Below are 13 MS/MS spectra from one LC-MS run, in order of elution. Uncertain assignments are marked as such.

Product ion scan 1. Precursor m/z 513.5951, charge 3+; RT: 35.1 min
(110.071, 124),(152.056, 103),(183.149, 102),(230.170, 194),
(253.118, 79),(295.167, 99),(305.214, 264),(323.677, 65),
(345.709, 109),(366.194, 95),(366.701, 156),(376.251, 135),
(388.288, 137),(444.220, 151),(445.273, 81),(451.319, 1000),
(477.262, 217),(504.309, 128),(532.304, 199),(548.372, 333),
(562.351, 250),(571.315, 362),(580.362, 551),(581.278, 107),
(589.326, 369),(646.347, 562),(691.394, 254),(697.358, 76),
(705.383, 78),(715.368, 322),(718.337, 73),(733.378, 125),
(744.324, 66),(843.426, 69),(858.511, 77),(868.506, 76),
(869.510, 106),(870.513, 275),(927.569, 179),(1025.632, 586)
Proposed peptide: [+304.2071]-AS[+79.9663]SGGSQEK[+304.2071] (65%); else [+304.2071]-ASS[+79.9663]GGSQEK[+304.2071] (30%)
Localization is not certain.
Labelled peaks for the first candidate:
(110.071, 124) none,(152.056, 103) none,(183.149, 102) none,(230.170, 194) none,
(253.118, 79) none,(295.167, 99) none,(305.214, 264) intact tag,(323.677, 65) none,
(345.709, 109) y3-H2O++,(366.194, 95) none,(366.701, 156) none,(376.251, 135) b1,
(388.288, 137) none,(444.220, 151) none,(445.273, 81) b2-H3PO4,(451.319, 1000) y1,
(477.262, 217) none,(504.309, 128) none,(532.304, 199) b3-H3PO4,(548.372, 333) none,
(562.351, 250) y2-H2O,(571.315, 362) none,(580.362, 551) y2,(581.278, 107) none,
(589.326, 369) b4-H3PO4,(646.347, 562) b5-H3PO4,(691.394, 254) y3-NH3,(697.358, 76) none,
(705.383, 78) none,(715.368, 322) none,(718.337, 73) none,(733.378, 125) b6-H3PO4,
(744.324, 66) b5,(843.426, 69) none,(858.511, 77) none,(868.506, 76) none,
(869.510, 106) none,(870.513, 275) none,(927.569, 179) none,(1025.632, 586) none

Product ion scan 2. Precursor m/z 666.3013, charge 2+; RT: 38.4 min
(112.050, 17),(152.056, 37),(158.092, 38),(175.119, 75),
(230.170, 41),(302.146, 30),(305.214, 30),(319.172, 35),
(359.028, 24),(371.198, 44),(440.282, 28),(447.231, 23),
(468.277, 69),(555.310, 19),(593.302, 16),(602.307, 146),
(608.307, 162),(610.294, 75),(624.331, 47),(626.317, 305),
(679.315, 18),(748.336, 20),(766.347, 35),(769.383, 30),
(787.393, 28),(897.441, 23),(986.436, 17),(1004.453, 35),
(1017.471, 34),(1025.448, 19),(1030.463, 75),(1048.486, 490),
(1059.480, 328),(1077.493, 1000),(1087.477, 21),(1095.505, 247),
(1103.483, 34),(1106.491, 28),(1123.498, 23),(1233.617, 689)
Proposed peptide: [+304.2071]-YSS[+79.9663]YQGSR (90%)
Labelled peaks:
(112.050, 17) none,(152.056, 37) none,(158.092, 38) y1-NH3,(175.119, 75) y1,
(230.170, 41) none,(302.146, 30) y3-NH3,(305.214, 30) intact tag,(319.172, 35) y3,
(359.028, 24) none,(371.198, 44) none,(440.282, 28) a1,(447.231, 23) y4,
(468.277, 69) b1,(555.310, 19) b2,(593.302, 16) none,(602.307, 146) none,
(608.307, 162) none,(610.294, 75) y5,(624.331, 47) b3-H3PO4,(626.317, 305) none,
(679.315, 18) y6-H3PO4,(748.336, 20) none,(766.347, 35) y7-H3PO4,(769.383, 30) none,
(787.393, 28) b4-H3PO4,(897.441, 23) none,(986.436, 17) none,(1004.453, 35) none,
(1017.471, 34) none,(1025.448, 19) none,(1030.463, 75) none,(1048.486, 490) none,
(1059.480, 328) none,(1077.493, 1000) none,(1087.477, 21) none,(1095.505, 247) none,
(1103.483, 34) none,(1106.491, 28) none,(1123.498, 23) none,(1233.617, 689) none

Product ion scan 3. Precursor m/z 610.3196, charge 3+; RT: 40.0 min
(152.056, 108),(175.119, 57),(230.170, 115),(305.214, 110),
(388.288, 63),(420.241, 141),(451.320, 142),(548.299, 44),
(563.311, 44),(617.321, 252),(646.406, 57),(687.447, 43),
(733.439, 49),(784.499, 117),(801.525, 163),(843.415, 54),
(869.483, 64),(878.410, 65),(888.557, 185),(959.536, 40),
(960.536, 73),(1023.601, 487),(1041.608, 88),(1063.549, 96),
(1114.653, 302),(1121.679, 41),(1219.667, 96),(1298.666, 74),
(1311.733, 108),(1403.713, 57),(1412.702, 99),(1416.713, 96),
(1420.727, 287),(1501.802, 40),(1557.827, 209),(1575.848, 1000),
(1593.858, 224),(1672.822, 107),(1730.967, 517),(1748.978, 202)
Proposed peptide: [+304.2071]-DQS[+79.9663]PESPPRK[+304.2071] (99%)
Labelled peaks:
(152.056, 108) none,(175.119, 57) none,(230.170, 115) none,(305.214, 110) intact tag,
(388.288, 63) none,(420.241, 141) b1,(451.320, 142) y1,(548.299, 44) b2,
(563.311, 44) none,(617.321, 252) b3-H3PO4,(646.406, 57) none,(687.447, 43) y3-NH3,
(733.439, 49) none,(784.499, 117) y4-NH3,(801.525, 163) y4,(843.415, 54) b5-H3PO4,
(869.483, 64) none,(878.410, 65) none,(888.557, 185) y5,(959.536, 40) none,
(960.536, 73) none,(1023.601, 487) none,(1041.608, 88) none,(1063.549, 96) none,
(1114.653, 302) y7,(1121.679, 41) none,(1219.667, 96) none,(1298.666, 74) none,
(1311.733, 108) y9-H3PO4,(1403.713, 57) none,(1412.702, 99) none,(1416.713, 96) none,
(1420.727, 287) none,(1501.802, 40) none,(1557.827, 209) none,(1575.848, 1000) none,
(1593.858, 224) none,(1672.822, 107) none,(1730.967, 517) none,(1748.978, 202) none

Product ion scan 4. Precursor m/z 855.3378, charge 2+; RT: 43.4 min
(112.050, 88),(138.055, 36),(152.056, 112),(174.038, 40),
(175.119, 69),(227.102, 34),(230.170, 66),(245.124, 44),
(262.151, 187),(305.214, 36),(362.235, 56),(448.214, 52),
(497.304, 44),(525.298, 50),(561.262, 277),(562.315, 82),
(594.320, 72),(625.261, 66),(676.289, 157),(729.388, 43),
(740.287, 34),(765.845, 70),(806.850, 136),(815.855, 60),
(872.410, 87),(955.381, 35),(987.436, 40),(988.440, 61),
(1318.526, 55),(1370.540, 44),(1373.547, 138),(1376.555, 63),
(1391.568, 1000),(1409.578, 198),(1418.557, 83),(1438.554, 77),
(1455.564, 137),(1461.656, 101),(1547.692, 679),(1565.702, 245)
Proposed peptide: [+304.2071]-GYS[+79.9663]YDDSM[+15.9949]ESR (99%)
Labelled peaks:
(112.050, 88) none,(138.055, 36) none,(152.056, 112) none,(174.038, 40) none,
(175.119, 69) y1,(227.102, 34) none,(230.170, 66) none,(245.124, 44) y2-NH3,
(262.151, 187) y2,(305.214, 36) intact tag,(362.235, 56) b1,(448.214, 52) none,
(497.304, 44) a2,(525.298, 50) b2,(561.262, 277) y5-CH4SO,(562.315, 82) none,
(594.320, 72) b3-H3PO4,(625.261, 66) y5,(676.289, 157) y6-CH4SO,(729.388, 43) none,
(740.287, 34) y6,(765.845, 70) none,(806.850, 136) none,(815.855, 60) none,
(872.410, 87) b5-H3PO4,(955.381, 35) none,(987.436, 40) b6-H3PO4,(988.440, 61) none,
(1318.526, 55) none,(1370.540, 44) none,(1373.547, 138) none,(1376.555, 63) none,
(1391.568, 1000) none,(1409.578, 198) none,(1418.557, 83) none,(1438.554, 77) none,
(1455.564, 137) none,(1461.656, 101) none,(1547.692, 679) none,(1565.702, 245) none

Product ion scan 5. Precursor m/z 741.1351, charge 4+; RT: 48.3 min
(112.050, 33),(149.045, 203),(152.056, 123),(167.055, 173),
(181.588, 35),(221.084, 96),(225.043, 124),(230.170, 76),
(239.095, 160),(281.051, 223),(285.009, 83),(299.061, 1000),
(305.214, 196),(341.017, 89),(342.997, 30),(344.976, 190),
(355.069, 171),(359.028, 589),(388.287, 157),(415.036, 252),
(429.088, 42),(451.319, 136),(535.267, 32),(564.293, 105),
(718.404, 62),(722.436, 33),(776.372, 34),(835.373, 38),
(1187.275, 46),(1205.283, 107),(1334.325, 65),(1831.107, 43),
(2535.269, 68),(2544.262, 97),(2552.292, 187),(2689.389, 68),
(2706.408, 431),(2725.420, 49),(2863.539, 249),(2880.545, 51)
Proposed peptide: [+304.2071]-DDNADT[+79.9663]DQEK[+304.2071]K[+304.2071]EEK[+304.2071] (90%)
Labelled peaks:
(112.050, 33) none,(149.045, 203) none,(152.056, 123) none,(167.055, 173) none,
(181.588, 35) none,(221.084, 96) none,(225.043, 124) none,(230.170, 76) none,
(239.095, 160) none,(281.051, 223) none,(285.009, 83) none,(299.061, 1000) none,
(305.214, 196) intact tag,(341.017, 89) none,(342.997, 30) none,(344.976, 190) none,
(355.069, 171) none,(359.028, 589) none,(388.287, 157) none,(415.036, 252) none,
(429.088, 42) none,(451.319, 136) y1,(535.267, 32) b2,(564.293, 105) none,
(718.404, 62) none,(722.436, 33) none,(776.372, 34) none,(835.373, 38) b5,
(1187.275, 46) none,(1205.283, 107) none,(1334.325, 65) none,(1831.107, 43) y7,
(2535.269, 68) none,(2544.262, 97) none,(2552.292, 187) none,(2689.389, 68) none,
(2706.408, 431) none,(2725.420, 49) none,(2863.539, 249) none,(2880.545, 51) none

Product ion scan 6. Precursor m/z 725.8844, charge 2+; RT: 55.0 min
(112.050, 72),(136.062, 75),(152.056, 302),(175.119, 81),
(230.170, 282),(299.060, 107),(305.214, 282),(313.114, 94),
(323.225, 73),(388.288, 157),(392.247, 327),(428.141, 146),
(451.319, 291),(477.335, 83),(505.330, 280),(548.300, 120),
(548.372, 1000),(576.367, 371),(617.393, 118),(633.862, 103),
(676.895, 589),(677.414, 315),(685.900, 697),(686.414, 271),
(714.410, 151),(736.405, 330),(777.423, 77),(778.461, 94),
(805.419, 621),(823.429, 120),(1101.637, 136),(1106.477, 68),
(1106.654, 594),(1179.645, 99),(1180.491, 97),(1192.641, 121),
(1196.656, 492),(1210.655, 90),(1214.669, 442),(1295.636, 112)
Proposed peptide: [+304.2071]-SIAC[+57.0215]S[+79.9663]PK[+304.2071] (99%)
Labelled peaks:
(112.050, 72) none,(136.062, 75) none,(152.056, 302) none,(175.119, 81) none,
(230.170, 282) none,(299.060, 107) none,(305.214, 282) intact tag,(313.114, 94) none,
(323.225, 73) none,(388.288, 157) none,(392.247, 327) b1,(428.141, 146) none,
(451.319, 291) y1,(477.335, 83) a2,(505.330, 280) b2,(548.300, 120) none,
(548.372, 1000) y2,(576.367, 371) b3,(617.393, 118) y3-H3PO4,(633.862, 103) none,
(676.895, 589) p-H3PO4++,(677.414, 315) none,(685.900, 697) none,(686.414, 271) none,
(714.410, 151) none,(736.405, 330) none,(777.423, 77) y4-H3PO4,(778.461, 94) none,
(805.419, 621) b5-H3PO4,(823.429, 120) none,(1101.637, 136) none,(1106.477, 68) none,
(1106.654, 594) none,(1179.645, 99) none,(1180.491, 97) none,(1192.641, 121) none,
(1196.656, 492) none,(1210.655, 90) none,(1214.669, 442) none,(1295.636, 112) none

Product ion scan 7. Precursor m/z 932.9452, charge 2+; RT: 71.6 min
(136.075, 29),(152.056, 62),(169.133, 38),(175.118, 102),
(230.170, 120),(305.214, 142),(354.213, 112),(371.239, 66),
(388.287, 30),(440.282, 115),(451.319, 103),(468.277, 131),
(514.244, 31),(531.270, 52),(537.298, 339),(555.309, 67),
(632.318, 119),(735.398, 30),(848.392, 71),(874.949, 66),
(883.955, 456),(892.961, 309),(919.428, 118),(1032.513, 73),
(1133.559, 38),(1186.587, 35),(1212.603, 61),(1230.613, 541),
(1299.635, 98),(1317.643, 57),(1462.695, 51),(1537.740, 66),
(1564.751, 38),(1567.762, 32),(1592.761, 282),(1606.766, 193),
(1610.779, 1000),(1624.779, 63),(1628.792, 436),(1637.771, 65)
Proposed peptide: [+304.2071]-YS[+79.9663]PTLASETC[+57.0215]PVR (99%)
Labelled peaks:
(136.075, 29) imm. Y,(152.056, 62) none,(169.133, 38) none,(175.118, 102) y1,
(230.170, 120) none,(305.214, 142) intact tag,(354.213, 112) y3-NH3,(371.239, 66) y3,
(388.287, 30) none,(440.282, 115) a1,(451.319, 103) none,(468.277, 131) b1,
(514.244, 31) y4-NH3,(531.270, 52) y4,(537.298, 339) b2-H3PO4,(555.309, 67) none,
(632.318, 119) y5,(735.398, 30) b4-H3PO4,(848.392, 71) y7,(874.949, 66) none,
(883.955, 456) p-H3PO4++,(892.961, 309) none,(919.428, 118) y8,(1032.513, 73) y9,
(1133.559, 38) y10,(1186.587, 35) none,(1212.603, 61) y11-H2O,(1230.613, 541) y11,
(1299.635, 98) y12-H3PO4,(1317.643, 57) none,(1462.695, 51) none,(1537.740, 66) none,
(1564.751, 38) none,(1567.762, 32) none,(1592.761, 282) none,(1606.766, 193) none,
(1610.779, 1000) none,(1624.779, 63) none,(1628.792, 436) none,(1637.771, 65) none

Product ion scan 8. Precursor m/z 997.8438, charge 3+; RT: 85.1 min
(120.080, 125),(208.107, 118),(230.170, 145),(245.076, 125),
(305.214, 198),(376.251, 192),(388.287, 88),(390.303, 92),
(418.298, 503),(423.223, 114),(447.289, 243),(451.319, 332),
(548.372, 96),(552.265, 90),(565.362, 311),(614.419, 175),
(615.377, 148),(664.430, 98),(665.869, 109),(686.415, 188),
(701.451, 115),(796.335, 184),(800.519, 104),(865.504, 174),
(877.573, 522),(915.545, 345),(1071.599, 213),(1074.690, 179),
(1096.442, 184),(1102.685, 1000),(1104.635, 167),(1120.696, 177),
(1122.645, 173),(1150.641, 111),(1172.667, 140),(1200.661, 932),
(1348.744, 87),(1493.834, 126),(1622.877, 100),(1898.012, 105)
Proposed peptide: [+304.2071]-LPVSVDSS[+79.9663]PPTAGSSSTTASNVNK[+304.2071] (50%); else [+304.2071]-LPVSVDS[+79.9663]SPPTAGSSSTTASNVNK[+304.2071] (20%)
Localization is not certain.
Labelled peaks for the first candidate:
(120.080, 125) none,(208.107, 118) none,(230.170, 145) none,(245.076, 125) none,
(305.214, 198) intact tag,(376.251, 192) none,(388.287, 88) none,(390.303, 92) a1,
(418.298, 503) b1,(423.223, 114) none,(447.289, 243) none,(451.319, 332) y1,
(548.372, 96) none,(552.265, 90) none,(565.362, 311) y2,(614.419, 175) b3,
(615.377, 148) none,(664.430, 98) y3,(665.869, 109) none,(686.415, 188) none,
(701.451, 115) b4,(796.335, 184) none,(800.519, 104) b5,(865.504, 174) y5,
(877.573, 522) none,(915.545, 345) b6,(1071.599, 213) b8-H3PO4,(1074.690, 179) none,
(1096.442, 184) none,(1102.685, 1000) none,(1104.635, 167) none,(1120.696, 177) none,
(1122.645, 173) none,(1150.641, 111) none,(1172.667, 140) none,(1200.661, 932) none,
(1348.744, 87) none,(1493.834, 126) none,(1622.877, 100) none,(1898.012, 105) none

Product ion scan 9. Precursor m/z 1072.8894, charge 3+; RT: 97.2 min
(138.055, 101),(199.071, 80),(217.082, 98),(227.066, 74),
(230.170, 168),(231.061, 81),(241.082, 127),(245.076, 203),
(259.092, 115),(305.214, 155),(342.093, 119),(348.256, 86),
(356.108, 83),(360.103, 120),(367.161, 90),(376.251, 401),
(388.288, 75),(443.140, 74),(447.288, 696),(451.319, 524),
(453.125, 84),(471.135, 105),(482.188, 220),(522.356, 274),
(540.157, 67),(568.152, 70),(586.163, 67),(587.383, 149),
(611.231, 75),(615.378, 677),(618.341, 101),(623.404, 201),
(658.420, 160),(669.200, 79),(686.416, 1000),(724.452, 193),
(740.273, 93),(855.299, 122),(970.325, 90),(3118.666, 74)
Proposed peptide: [+304.2071]-S[+79.9663]SSEATTLSTSPTRPTTLSLDFTK[+304.2071] (20%); else [+304.2071]-SS[+79.9663]SEATTLSTSPTRPTTLSLDFTK[+304.2071] (15%); else [+304.2071]-SSS[+79.9663]EATTLSTSPTRPTTLSLDFTK[+304.2071] (10%)
Localization is not certain.
Labelled peaks for the first candidate:
(138.055, 101) none,(199.071, 80) none,(217.082, 98) none,(227.066, 74) none,
(230.170, 168) none,(231.061, 81) none,(241.082, 127) none,(245.076, 203) none,
(259.092, 115) none,(305.214, 155) intact tag,(342.093, 119) none,(348.256, 86) none,
(356.108, 83) none,(360.103, 120) none,(367.161, 90) none,(376.251, 401) none,
(388.288, 75) none,(443.140, 74) none,(447.288, 696) none,(451.319, 524) y1,
(453.125, 84) none,(471.135, 105) none,(482.188, 220) none,(522.356, 274) none,
(540.157, 67) none,(568.152, 70) none,(586.163, 67) none,(587.383, 149) none,
(611.231, 75) none,(615.378, 677) none,(618.341, 101) none,(623.404, 201) none,
(658.420, 160) none,(669.200, 79) none,(686.416, 1000) none,(724.452, 193) none,
(740.273, 93) none,(855.299, 122) none,(970.325, 90) none,(3118.666, 74) none

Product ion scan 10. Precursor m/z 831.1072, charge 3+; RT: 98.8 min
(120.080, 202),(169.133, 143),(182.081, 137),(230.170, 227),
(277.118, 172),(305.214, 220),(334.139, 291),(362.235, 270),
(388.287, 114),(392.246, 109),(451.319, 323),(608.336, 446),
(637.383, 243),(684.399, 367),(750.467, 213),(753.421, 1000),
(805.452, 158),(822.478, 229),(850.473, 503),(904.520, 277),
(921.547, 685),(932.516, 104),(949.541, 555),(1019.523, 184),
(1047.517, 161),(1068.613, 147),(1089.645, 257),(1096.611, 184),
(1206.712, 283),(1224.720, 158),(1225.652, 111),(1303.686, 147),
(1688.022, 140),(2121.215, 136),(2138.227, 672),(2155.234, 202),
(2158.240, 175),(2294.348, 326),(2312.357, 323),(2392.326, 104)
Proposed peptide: [+304.2071]-SFS[+79.9663]PK[+304.2071]S[+79.9663]PLELGEK[+304.2071] (99%)
Labelled peaks:
(120.080, 202) imm. F,(169.133, 143) none,(182.081, 137) none,(230.170, 227) none,
(277.118, 172) none,(305.214, 220) intact tag,(334.139, 291) none,(362.235, 270) none,
(388.287, 114) none,(392.246, 109) b1,(451.319, 323) y1,(608.336, 446) b3-H3PO4,
(637.383, 243) y3,(684.399, 367) none,(750.467, 213) y4,(753.421, 1000) none,
(805.452, 158) none,(822.478, 229) none,(850.473, 503) none,(904.520, 277) none,
(921.547, 685) none,(932.516, 104) none,(949.541, 555) none,(1019.523, 184) none,
(1047.517, 161) none,(1068.613, 147) none,(1089.645, 257) y7,(1096.611, 184) none,
(1206.712, 283) none,(1224.720, 158) none,(1225.652, 111) none,(1303.686, 147) none,
(1688.022, 140) y10-H3PO4,(2121.215, 136) none,(2138.227, 672) none,(2155.234, 202) none,
(2158.240, 175) none,(2294.348, 326) none,(2312.357, 323) none,(2392.326, 104) none

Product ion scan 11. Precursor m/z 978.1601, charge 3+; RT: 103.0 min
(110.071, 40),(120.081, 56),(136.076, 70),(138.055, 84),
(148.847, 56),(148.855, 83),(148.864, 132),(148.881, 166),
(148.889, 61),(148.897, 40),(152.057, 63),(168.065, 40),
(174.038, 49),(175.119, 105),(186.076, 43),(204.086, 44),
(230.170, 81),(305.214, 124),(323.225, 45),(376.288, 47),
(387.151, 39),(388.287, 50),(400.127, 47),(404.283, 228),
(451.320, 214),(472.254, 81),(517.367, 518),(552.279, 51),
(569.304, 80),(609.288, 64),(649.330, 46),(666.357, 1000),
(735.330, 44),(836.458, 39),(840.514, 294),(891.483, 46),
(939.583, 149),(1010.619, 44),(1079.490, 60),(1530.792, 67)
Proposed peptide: [+304.2071]-VLPPEVADGSVVDDGVY[+79.9663]AVPPPAER (85%)
Labelled peaks:
(110.071, 40) none,(120.081, 56) none,(136.076, 70) imm. Y,(138.055, 84) none,
(148.847, 56) none,(148.855, 83) none,(148.864, 132) none,(148.881, 166) none,
(148.889, 61) none,(148.897, 40) none,(152.057, 63) none,(168.065, 40) none,
(174.038, 49) none,(175.119, 105) y1,(186.076, 43) none,(204.086, 44) none,
(230.170, 81) none,(305.214, 124) intact tag,(323.225, 45) none,(376.288, 47) a1,
(387.151, 39) int. VDDG,(388.287, 50) none,(400.127, 47) int. GVY[+79.9663],(404.283, 228) b1,
(451.320, 214) none,(472.254, 81) y4,(517.367, 518) b2,(552.279, 51) y5-NH3,
(569.304, 80) y5,(609.288, 64) y11-H2O++,(649.330, 46) y6-NH3,(666.357, 1000) y6,
(735.330, 44) none,(836.458, 39) y8,(840.514, 294) b5,(891.483, 46) none,
(939.583, 149) b6,(1010.619, 44) b7,(1079.490, 60) y9,(1530.792, 67) none

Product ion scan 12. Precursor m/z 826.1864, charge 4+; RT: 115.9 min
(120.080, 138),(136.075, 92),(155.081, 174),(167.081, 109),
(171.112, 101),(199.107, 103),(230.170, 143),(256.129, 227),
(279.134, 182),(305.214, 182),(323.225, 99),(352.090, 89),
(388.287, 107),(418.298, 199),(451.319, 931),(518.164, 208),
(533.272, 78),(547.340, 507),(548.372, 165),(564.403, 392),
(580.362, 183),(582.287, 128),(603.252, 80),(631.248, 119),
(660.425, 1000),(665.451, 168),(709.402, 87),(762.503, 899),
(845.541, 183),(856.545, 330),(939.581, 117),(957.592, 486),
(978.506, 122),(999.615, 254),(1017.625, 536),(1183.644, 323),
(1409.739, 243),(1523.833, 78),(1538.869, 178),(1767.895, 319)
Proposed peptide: [+304.2071]-IEIPVTPTSQS[+79.9663]VPSS[+79.9663]PSIPGTPTLK[+304.2071] (15%); else [+304.2071]-IEIPVTPTS[+79.9663]QSVPSS[+79.9663]PSIPGTPTLK[+304.2071] (15%); else [+304.2071]-IEIPVTPTSQSVPSS[+79.9663]PS[+79.9663]IPGTPTLK[+304.2071] (10%); else [+304.2071]-IEIPVTPT[+79.9663]SQSVPSS[+79.9663]PSIPGTPTLK[+304.2071] (5%)
Localization is not certain.
Labelled peaks for the first candidate:
(120.080, 138) none,(136.075, 92) none,(155.081, 174) int. PG,(167.081, 109) none,
(171.112, 101) int. TP-CO,(199.107, 103) int. TP,(230.170, 143) none,(256.129, 227) int. PGT,
(279.134, 182) none,(305.214, 182) intact tag,(323.225, 99) none,(352.090, 89) int. PSS[+79.9663],
(388.287, 107) none,(418.298, 199) b1,(451.319, 931) y1,(518.164, 208) none,
(533.272, 78) none,(547.340, 507) b2,(548.372, 165) none,(564.403, 392) y2,
(580.362, 183) none,(582.287, 128) none,(603.252, 80) none,(631.248, 119) none,
(660.425, 1000) b3,(665.451, 168) y3,(709.402, 87) none,(762.503, 899) y4,
(845.541, 183) y5-H2O,(856.545, 330) b5,(939.581, 117) b6-H2O,(957.592, 486) b6,
(978.506, 122) none,(999.615, 254) y7-H2O,(1017.625, 536) y7,(1183.644, 323) none,
(1409.739, 243) none,(1523.833, 78) none,(1538.869, 178) b12-H3PO4,(1767.895, 319) none

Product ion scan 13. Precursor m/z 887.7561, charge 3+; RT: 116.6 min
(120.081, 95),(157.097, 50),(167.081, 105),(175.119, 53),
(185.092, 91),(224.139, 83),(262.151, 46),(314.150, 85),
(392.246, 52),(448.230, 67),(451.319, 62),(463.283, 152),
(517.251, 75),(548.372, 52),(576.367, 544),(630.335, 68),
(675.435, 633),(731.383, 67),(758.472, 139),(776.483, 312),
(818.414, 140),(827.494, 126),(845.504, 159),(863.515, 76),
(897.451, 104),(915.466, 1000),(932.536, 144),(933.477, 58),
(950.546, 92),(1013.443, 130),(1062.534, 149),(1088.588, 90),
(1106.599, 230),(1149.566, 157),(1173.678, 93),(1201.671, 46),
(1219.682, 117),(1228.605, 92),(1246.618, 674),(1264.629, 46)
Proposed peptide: [+304.2071]-SALVTSSSS[+79.9663]LPSFPSTLS[+79.9663]WSR (50%); else [+304.2071]-SALVTSSS[+79.9663]SLPSFPSTLS[+79.9663]WSR (40%)
Localization is not certain.
Labelled peaks for the first candidate:
(120.081, 95) imm. F,(157.097, 50) int. PS-CO,(167.081, 105) int. PS-H2O,(175.119, 53) y1,
(185.092, 91) int. PS,(224.139, 83) none,(262.151, 46) y2,(314.150, 85) none,
(392.246, 52) b1,(448.230, 67) y3,(451.319, 62) none,(463.283, 152) b2,
(517.251, 75) y4-H3PO4,(548.372, 52) a3,(576.367, 544) b3,(630.335, 68) y5-H3PO4,
(675.435, 633) b4,(731.383, 67) y6-H3PO4,(758.472, 139) b5-H2O,(776.483, 312) b5,
(818.414, 140) y7-H3PO4,(827.494, 126) none,(845.504, 159) b6-H2O,(863.515, 76) b6,
(897.451, 104) none,(915.466, 1000) y8-H3PO4,(932.536, 144) b7-H2O,(933.477, 58) none,
(950.546, 92) b7,(1013.443, 130) y8,(1062.534, 149) y9-H3PO4,(1088.588, 90) none,
(1106.599, 230) b9-H3PO4,(1149.566, 157) y10-H3PO4,(1173.678, 93) none,(1201.671, 46) none,
(1219.682, 117) b10-H3PO4,(1228.605, 92) none,(1246.618, 674) y11-H3PO4,(1264.629, 46) none

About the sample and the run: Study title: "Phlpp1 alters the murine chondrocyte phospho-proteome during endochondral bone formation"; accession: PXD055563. Taxonomy: Mus musculus. Sample details: material: chondrocytes; extract: phosphopeptide enriched (Fe-NTA); fraction: 02. The proteins underwent trypsin digestion. Mass spectrometer used: Orbitrap Fusion Lumos.